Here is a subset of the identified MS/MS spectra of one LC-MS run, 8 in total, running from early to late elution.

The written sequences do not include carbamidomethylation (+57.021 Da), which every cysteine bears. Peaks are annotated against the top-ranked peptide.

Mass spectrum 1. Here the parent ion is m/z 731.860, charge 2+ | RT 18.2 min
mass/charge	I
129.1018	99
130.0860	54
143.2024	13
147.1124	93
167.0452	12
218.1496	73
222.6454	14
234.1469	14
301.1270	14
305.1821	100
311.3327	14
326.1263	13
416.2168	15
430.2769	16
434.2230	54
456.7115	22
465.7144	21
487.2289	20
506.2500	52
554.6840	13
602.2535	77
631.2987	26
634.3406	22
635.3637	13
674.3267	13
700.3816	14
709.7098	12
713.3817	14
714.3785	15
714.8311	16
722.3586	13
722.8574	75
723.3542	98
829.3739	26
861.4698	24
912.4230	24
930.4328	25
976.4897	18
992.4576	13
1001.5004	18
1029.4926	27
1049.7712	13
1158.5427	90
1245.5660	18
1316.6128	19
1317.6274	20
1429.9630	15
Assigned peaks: {"y(1) +K": 147.1124, "y(2) +A": 218.1496, "y(3) +S": 305.1821, "y(4) +E": 434.2230, "y(6) +TV": 634.3406, "y(8) +QV": 861.4698, "y(9) +D": 976.4897, "b(4)": 487.2289, "b(5) +D": 602.2535, "b(7) +QV": 829.3739, "b(8) +T": 930.4328, "b(8)++": 465.7144, "b(9) +V": 1029.4926, "b(10) +E": 1158.5427, "b(11) +S": 1245.5660, "b(12) +A": 1316.6128, "y(1)-H2O": 129.1018, "y(1)-NH3": 130.0860, "y(4)-H2O": 416.2168, "b(8)-H2O": 912.4230, "b(8)-H2O++": 456.7115, "b(9)-H2O++": 506.2500, "a(9)": 1001.5004, "parent-H2O++": 722.8574, "parent-NH3++": 723.3542, "b(12) isotope": 1317.6274}
Matches: {"NRTDDQVTVESAK": "high, 99%"}
Chemical formula: C58H99N19O25
Share of listed intensity explained: 80%
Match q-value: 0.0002
Measured neutral mass: 1461.705 Da
Order not shown by the fragments: N1-D4, Q6-V7

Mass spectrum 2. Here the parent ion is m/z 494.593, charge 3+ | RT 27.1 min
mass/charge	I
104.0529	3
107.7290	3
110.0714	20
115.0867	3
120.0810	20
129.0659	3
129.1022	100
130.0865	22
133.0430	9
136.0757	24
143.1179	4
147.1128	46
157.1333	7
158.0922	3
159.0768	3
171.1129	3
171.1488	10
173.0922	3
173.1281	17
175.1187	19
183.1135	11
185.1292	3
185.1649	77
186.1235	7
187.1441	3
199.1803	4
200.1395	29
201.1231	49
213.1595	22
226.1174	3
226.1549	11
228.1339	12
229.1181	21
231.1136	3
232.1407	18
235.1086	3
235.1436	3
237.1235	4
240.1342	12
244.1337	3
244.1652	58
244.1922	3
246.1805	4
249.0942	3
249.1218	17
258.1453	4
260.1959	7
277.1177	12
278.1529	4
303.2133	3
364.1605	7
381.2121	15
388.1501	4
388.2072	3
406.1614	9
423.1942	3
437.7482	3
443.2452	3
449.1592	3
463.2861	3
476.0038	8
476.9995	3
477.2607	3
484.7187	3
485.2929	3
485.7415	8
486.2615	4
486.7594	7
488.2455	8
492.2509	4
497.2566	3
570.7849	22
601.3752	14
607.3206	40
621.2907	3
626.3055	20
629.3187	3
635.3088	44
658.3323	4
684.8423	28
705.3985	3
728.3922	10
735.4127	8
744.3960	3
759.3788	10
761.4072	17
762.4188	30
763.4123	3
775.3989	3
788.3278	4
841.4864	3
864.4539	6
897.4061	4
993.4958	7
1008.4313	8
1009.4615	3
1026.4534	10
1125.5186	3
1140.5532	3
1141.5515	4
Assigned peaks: {"y(1) +K": 147.1128, "y(2) +P": 244.1652, "y(5) +PEH": 607.3206, "y(6) +K": 735.4127, "y(7) +E": 864.4539, "y(8) +E": 993.4958, "y(8)++": 497.2566, "y(9) +F": 1140.5532, "y(9)++": 570.7849, "y(10)++ +E": 635.3088, "y(11)++ +V": 684.8423, "b(2) +IV": 213.1595, "b(8)++": 486.7594, "y(1)-H2O": 129.1022, "y(1)-NH3": 130.0865, "y(2)-H2O": 226.1549, "y(4)-H2O": 492.2509, "y(8)-H2O++": 488.2455, "y(10)-H2O++": 626.3055, "a(2)": 185.1649, "int(VE-CO)": 201.1231, "int(VE)": 229.1181, "int(EK-H2O)": 240.1342, "int(EF-CO)": 249.1218, "int(EK)": 258.1453, "int(EF)": 277.1177, "int(PEH)": 364.1605, "int(EFE-H2O)": 388.1501, "int(EFE)": 406.1614, "imm. H": 110.0714, "imm. F": 120.0810, "y(9) isotope": 1141.5515}
Matches: {"IVEFEEKPEHPK": "high, 99%"}
Chemical formula: C68H104N16O21
Share of listed intensity explained: 62%
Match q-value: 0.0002
Measured neutral mass: 1480.757 Da
Order not shown by the fragments: E9-H10

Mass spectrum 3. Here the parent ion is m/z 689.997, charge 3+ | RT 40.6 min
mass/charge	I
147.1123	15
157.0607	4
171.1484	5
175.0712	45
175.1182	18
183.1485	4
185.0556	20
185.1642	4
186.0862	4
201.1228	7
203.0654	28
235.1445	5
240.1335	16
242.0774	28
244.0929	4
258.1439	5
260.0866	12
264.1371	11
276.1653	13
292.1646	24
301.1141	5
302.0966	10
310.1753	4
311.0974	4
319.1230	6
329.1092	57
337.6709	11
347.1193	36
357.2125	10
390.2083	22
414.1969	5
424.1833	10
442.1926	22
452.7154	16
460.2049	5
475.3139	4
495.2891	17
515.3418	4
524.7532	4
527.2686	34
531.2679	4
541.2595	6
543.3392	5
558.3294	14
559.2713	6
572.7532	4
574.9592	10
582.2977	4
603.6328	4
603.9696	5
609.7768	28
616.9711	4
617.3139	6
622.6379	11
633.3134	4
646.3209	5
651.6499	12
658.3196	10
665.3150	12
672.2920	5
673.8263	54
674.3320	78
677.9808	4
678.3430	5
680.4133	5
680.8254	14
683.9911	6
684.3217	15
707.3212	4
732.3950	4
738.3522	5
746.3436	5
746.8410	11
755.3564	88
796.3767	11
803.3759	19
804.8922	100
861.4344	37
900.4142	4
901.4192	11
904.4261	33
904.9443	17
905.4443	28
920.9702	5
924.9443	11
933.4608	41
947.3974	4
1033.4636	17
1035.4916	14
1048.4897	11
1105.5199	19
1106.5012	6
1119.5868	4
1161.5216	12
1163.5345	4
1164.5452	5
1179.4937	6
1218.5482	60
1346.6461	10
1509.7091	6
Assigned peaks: {"y(1) +R": 175.1182, "y(2) +T": 276.1653, "y(3) +N": 390.2083, "y(4) +H": 527.2686, "y(4)++": 264.1371, "y(5) +F": 674.3320, "y(5)++": 337.6709, "y(6) +E": 803.3759, "y(7) +T": 904.4261, "y(7)++": 452.7154, "y(8) +E": 1033.4636, "y(9) +Q": 1161.5216, "y(10) +G": 1218.5482, "y(10)++": 609.7768, "y(11) +K": 1346.6461, "y(11)++": 673.8263, "y(12) +Y": 1509.7091, "y(12)++": 755.3564, "y(13)++ +V": 804.8922, "y(14)++ +I": 861.4344, "y(15)++ +S": 904.9443, "y(15)+++": 603.6328, "y(16)++ +G": 933.4608, "y(16)+++": 622.6379, "y(17)+++ +S": 651.6499, "b(2) +DS": 203.0654, "b(3) +G": 260.0866, "b(4) +S": 347.1193, "b(5) +I": 460.2049, "b(6) +V": 559.2713, "b(10)": 1035.4916, "b(11) +E": 1164.5452, "y(9)-NH3++": 572.7532, "y(11)-NH3++": 665.3150, "y(12)-H2O++": 746.3436, "y(12)-NH3++": 746.8410, "y(13)-NH3++": 796.3767, "y(16)-NH3++": 924.9443, "b(2)-H2O": 185.0556, "b(3)-H2O": 242.0774, "b(4)-H2O": 329.1092, "b(5)-H2O": 442.1926, "b(6)-H2O": 541.2595, "a(2)": 175.0712, "a(4)": 319.1230, "parent-H2O+++": 683.9911, "parent-NH3+++": 684.3217, "int(GQ)": 186.0862, "int(SI)": 201.1228, "int(GSI-H2O)": 240.1335, "int(GSI)": 258.1439, "int(YK)": 292.1646, "int(GSIV)": 357.2125, "y(15)+++ isotope": 603.9696, "y(15)++ isotope": 905.4443}
Matches: {"DSGSIVYKGQETEFHNTR": "high, 99%"}
Chemical formula: C88H134N26O32
Share of listed intensity explained: 80%
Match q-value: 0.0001
Measured neutral mass: 2066.969 Da
Order not shown by the fragments: none

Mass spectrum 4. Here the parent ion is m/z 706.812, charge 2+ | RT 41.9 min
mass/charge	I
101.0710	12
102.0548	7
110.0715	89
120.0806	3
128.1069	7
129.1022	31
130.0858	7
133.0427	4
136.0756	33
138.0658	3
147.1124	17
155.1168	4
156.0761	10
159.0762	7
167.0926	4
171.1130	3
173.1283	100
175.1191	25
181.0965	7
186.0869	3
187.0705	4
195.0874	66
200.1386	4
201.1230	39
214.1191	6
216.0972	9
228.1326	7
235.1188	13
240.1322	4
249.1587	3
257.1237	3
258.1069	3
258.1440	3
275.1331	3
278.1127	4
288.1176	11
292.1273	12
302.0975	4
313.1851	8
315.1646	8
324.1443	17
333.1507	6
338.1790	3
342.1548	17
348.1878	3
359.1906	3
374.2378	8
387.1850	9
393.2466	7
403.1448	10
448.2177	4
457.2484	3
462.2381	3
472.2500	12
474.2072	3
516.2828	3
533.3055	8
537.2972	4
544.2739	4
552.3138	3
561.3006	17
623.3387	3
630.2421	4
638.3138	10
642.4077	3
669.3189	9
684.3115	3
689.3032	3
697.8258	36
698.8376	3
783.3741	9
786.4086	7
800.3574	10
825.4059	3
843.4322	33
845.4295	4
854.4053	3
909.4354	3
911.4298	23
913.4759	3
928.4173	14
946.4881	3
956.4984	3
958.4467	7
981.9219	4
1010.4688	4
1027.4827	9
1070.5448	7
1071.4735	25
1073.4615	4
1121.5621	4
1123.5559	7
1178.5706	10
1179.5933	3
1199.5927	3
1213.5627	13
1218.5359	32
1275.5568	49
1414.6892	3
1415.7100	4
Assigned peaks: {"y(1) +R": 175.1191, "y(2) +Y": 338.1790, "y(4) +TI": 552.3138, "y(5) +A": 623.3387, "y(6) +C": 783.3741, "y(7) +A": 854.4053, "y(8) +G": 911.4298, "y(9) +C": 1071.4735, "y(10) +F": 1218.5359, "y(11) +G": 1275.5568, "b(2) +HG": 195.0874, "b(3) +F": 342.1548, "b(6) +CGA": 630.2421, "b(3)-H2O": 324.1443, "a(2)": 167.0926, "imm. H": 110.0715, "imm. F": 120.0806, "imm. C(cam)": 133.0427, "imm. Y": 136.0756}
Matches: {"HGFCGACATIYR": "high, 99%"}
Chemical formula: C60H89N19O17S2
Share of listed intensity explained: 37%
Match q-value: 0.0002
Measured neutral mass: 1411.609 Da
Order not shown by the fragments: T9-I10

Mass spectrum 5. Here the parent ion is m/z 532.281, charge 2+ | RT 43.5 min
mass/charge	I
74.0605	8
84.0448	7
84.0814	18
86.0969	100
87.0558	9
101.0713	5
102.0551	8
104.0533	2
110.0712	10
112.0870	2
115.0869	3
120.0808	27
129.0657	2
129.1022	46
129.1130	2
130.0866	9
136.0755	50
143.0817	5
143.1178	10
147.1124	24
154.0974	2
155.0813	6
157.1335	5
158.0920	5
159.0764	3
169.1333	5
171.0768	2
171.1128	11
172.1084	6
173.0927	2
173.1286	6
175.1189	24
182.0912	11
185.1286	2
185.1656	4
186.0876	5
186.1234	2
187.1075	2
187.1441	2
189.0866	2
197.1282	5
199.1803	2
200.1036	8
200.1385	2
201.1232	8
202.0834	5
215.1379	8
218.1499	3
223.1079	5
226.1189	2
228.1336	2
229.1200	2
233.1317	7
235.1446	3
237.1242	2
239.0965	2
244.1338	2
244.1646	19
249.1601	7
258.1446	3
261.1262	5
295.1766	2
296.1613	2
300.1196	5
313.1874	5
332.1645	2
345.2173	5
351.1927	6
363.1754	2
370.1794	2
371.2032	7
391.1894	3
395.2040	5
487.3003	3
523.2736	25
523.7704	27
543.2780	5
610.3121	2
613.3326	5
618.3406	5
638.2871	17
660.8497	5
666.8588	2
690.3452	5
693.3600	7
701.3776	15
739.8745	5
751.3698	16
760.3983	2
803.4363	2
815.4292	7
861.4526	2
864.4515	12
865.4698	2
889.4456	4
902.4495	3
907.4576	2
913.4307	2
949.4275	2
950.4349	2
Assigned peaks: {"y(1) +R": 175.1189, "y(5)": 693.3600, "y(7) +VD": 907.4576, "b(3) +RVD": 371.2032, "b(5) +EI": 613.3326, "b(6) +F": 760.3983, "b(7) +E": 889.4456, "y(1)-NH3": 158.0920, "a(1)": 129.1130, "a(7)": 861.4526, "parent-H2O++": 523.2736, "parent-NH3++": 523.7704, "imm. E-H2O": 84.0448, "imm. L/I": 86.0969, "imm. E": 102.0551, "imm. R-NH3": 112.0870, "imm. F": 120.0808}
Matches: {"RVDEIFER": "fairly high, 95%"}
Chemical formula: C46H74N14O15
Share of listed intensity explained: 32%
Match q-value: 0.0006
Measured neutral mass: 1062.547 Da
Order not shown by the fragments: V2-D3, E4-I5

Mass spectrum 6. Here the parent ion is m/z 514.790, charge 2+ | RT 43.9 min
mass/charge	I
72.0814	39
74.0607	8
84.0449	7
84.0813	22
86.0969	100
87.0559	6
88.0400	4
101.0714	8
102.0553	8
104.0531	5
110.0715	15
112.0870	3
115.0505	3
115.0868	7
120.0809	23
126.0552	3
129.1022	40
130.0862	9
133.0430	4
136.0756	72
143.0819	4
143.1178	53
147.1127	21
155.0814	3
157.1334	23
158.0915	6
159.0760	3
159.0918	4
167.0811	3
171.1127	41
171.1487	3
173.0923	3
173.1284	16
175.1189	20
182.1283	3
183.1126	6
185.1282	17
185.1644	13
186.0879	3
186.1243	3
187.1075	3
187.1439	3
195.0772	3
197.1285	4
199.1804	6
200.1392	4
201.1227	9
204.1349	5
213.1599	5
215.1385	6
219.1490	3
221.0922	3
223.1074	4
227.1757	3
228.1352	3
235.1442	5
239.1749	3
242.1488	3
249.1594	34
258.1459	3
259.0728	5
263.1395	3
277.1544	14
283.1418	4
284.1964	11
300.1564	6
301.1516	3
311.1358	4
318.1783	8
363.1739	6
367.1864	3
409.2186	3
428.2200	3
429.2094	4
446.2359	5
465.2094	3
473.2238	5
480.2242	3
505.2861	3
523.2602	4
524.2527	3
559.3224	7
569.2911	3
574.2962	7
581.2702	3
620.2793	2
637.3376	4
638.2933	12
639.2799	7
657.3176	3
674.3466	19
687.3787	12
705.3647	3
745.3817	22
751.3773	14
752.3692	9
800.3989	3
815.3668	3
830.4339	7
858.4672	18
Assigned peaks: {"y(1) +K": 147.1127, "y(2) +G": 204.1349, "y(3) +N": 318.1783, "y(4) +Q": 446.2359, "y(5) +I": 559.3224, "y(6) +D": 674.3466, "y(7) +A": 745.3817, "y(8) +L": 858.4672, "b(2) +AV": 171.1127, "b(3) +L": 284.1964, "y(1)-H2O": 129.1022, "y(1)-NH3": 130.0862, "y(2)-H2O": 186.1243, "y(2)-NH3": 187.1075, "y(3)-NH3": 301.1516, "y(4)-NH3": 429.2094, "y(6)-NH3": 657.3176, "a(2)": 143.1178, "int(LAD)": 300.1564, "imm. V": 72.0814, "imm. Q-NH3": 84.0449, "imm. K-NH3": 84.0813, "imm. L/I": 86.0969, "imm. N": 87.0559, "imm. D": 88.0400, "imm. Q": 101.0714}
Matches: {"AVLADIQNGK": "high, 99%"}
Chemical formula: C44H77N13O15
Share of listed intensity explained: 46%
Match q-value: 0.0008
Measured neutral mass: 1027.565 Da
Order not shown by the fragments: A1-V2

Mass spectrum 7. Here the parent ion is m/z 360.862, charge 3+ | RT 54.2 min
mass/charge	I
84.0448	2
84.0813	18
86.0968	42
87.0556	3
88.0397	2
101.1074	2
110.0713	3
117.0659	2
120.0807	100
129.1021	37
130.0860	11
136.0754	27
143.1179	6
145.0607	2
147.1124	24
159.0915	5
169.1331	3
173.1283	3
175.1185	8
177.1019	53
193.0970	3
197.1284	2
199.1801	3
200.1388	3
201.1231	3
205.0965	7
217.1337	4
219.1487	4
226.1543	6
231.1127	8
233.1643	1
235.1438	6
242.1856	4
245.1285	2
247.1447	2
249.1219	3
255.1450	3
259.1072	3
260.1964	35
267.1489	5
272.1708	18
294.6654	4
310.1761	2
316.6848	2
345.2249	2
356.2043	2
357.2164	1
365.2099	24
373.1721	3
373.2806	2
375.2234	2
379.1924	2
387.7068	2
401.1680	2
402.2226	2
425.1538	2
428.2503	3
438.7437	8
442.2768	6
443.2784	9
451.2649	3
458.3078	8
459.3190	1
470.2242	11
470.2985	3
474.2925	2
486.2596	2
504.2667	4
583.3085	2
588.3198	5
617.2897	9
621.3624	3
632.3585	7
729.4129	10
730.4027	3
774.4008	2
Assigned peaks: {"y(1) +K": 147.1124, "y(2) +L": 260.1964, "y(3) +D": 375.2234, "y(4) +E": 504.2667, "y(5) +K": 632.3585, "y(5)++": 316.6848, "y(6) +P": 729.4129, "y(6)++": 365.2099, "y(7)++ +F": 438.7437, "b(2) +GF": 205.0965, "y(1)-H2O": 129.1021, "y(1)-NH3": 130.0860, "y(2)-H2O": 242.1856, "y(3)-H2O": 357.2164, "y(4)-H2O": 486.2596, "y(6)-H2O++": 356.2043, "a(2)": 177.1019, "int(FP-CO)": 217.1337, "int(PK)": 226.1543, "int(FP)": 245.1285, "int(KED)": 373.1721, "int(PKED)": 470.2242, "int(PKEDL)": 583.3085, "imm. E-H2O": 84.0448, "imm. K-NH3": 84.0813, "imm. L/I": 86.0968, "imm. D": 88.0397, "imm. K": 101.1074, "imm. F": 120.0807}
Matches: {"GFFPKEDLK": "high, 99%"}
Chemical formula: C52H77N11O14
Share of listed intensity explained: 68%
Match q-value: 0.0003
Measured neutral mass: 1079.564 Da
Order not shown by the fragments: G1-F2

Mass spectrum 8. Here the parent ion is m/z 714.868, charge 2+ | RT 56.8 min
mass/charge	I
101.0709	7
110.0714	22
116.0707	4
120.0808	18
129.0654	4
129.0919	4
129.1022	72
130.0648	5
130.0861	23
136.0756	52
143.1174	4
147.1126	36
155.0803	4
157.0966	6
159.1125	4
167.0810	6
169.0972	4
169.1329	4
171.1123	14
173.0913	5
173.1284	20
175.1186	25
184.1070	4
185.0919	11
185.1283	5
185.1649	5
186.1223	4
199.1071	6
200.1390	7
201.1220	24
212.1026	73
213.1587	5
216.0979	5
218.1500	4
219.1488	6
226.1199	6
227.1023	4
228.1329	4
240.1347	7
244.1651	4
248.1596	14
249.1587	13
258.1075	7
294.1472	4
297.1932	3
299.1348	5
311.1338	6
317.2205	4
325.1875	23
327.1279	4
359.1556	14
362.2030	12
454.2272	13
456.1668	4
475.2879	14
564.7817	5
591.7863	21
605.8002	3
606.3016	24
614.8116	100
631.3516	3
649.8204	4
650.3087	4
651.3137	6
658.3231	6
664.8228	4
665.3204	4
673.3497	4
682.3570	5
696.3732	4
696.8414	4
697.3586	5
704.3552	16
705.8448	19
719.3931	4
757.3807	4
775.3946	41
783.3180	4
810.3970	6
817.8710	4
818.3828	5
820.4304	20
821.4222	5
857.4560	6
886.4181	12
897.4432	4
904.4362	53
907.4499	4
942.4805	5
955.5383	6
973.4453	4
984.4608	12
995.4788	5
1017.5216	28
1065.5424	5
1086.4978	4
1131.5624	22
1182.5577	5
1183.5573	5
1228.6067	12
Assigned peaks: {"y(1) +K": 147.1126, "y(2) +T": 248.1596, "y(3) +N": 362.2030, "y(4) +L": 475.2879, "y(6) +ND": 704.3552, "y(7) +A": 775.3946, "y(8) +E": 904.4362, "y(9) +I": 1017.5216, "y(10) +N": 1131.5624, "y(11) +P": 1228.6067, "y(11)++": 614.8116, "y(12)++ +S": 658.3231, "b(2) +LS": 201.1220, "y(1)-H2O": 129.1022, "y(1)-NH3": 130.0861, "y(7)-H2O": 757.3807, "y(8)-H2O": 886.4181, "y(11)-H2O++": 605.8002, "y(11)-NH3++": 606.3016, "y(12)-NH3++": 649.8204, "b(8)-H2O": 821.4222, "a(2)": 173.1284, "int(SPN)": 299.1348, "int(PNI)": 325.1875, "int(PNIE)": 454.2272}
Matches: {"LSPNIEANDLNTK": "high, 99%"}
Chemical formula: C60H101N17O23
Share of listed intensity explained: 49%
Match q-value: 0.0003
Measured neutral mass: 1427.721 Da
Order not shown by the fragments: N8-D9

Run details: Peptides were produced with trypsin as the protease.